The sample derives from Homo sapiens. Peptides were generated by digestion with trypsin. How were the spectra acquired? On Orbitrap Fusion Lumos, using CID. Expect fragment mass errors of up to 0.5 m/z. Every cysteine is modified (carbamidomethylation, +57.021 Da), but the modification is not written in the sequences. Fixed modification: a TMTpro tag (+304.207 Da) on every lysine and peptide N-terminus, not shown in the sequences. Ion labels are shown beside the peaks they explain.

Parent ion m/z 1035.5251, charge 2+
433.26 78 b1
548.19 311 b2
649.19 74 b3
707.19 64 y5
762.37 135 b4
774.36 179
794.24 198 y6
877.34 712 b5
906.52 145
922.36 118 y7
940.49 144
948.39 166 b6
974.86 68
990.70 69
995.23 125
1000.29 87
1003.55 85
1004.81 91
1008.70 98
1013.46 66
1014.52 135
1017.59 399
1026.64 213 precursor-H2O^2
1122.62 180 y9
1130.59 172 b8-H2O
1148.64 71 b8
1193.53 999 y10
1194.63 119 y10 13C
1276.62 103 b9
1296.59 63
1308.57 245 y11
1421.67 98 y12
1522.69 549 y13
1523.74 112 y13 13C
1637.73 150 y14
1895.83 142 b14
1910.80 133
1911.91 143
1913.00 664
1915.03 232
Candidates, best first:
  QDTLDASLQSFQQER, 0.99
Precursor error: +0.3 ppm; Intensity explained: 63%; Species: Homo sapiens